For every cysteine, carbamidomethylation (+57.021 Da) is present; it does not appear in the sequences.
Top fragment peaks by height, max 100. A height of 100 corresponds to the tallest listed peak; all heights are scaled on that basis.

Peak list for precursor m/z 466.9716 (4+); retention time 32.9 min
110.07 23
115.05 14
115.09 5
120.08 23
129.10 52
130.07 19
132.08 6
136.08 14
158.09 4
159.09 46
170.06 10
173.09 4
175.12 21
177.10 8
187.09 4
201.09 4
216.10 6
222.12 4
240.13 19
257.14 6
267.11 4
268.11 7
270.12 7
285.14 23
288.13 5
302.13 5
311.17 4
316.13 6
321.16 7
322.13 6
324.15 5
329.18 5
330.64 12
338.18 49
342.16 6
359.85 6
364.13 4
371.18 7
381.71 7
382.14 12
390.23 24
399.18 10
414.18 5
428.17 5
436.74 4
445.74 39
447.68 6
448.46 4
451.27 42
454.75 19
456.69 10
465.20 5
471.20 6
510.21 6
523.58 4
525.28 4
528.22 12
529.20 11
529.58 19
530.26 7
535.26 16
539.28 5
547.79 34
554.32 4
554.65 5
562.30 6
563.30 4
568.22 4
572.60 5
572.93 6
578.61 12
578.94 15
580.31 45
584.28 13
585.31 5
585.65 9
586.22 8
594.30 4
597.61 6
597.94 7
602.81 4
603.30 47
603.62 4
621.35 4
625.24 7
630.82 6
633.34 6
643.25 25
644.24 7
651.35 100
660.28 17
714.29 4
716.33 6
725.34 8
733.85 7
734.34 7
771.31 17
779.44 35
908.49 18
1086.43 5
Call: GGFHEDQWEKEFEKV (good, 90%)
Modifications: none; Molecular formula: C85H117N21O27; Theoretical neutral mass: 1863.8428 Da; Mass error: +7.8 ppm; Intensity explained: 48%; Protein: Tetratricopeptide repeat protein 4 (TTC4, O95801); Taxon: Homo sapiens; Neutral mass: 1863.857 Da
Ions assigned:
m/z 651.35: y5
m/z 779.44: y6 +K
m/z 390.23: y6^2+
m/z 908.49: y7 +E
m/z 454.75: y7^2+
m/z 547.79: y8^2+ +W
m/z 733.85: y11^2+ +EDQ
m/z 535.26: y12^3+ +H
m/z 584.28: y13^3+ +F
m/z 115.05: b2 +GG
m/z 399.18: b4 +FH
m/z 528.22: b5 +E
m/z 643.25: b6 +D
m/z 322.13: b6^2+
m/z 771.31: b7 +Q
m/z 1086.43: b9 +WE
m/z 633.34: y5-18
m/z 381.71: y6-17^2+
m/z 445.74: y7-18^2+
m/z 539.28: y8-17^2+
m/z 602.81: y9-18^2+
m/z 603.30: y9-17^2+
m/z 725.34: y11-17^2+
m/z 510.21: b5-18
m/z 625.24: b6-18
m/z 371.18: a4
m/z 342.16: internal GFH
m/z 364.13: internal HED-18
m/z 382.14: internal HED
m/z 414.18: internal FHE
m/z 110.07: immonium H
m/z 120.08: immonium F
m/z 159.09: immonium W

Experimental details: Sample source (organism): Homo sapiens. Fragmentation mode: HCD.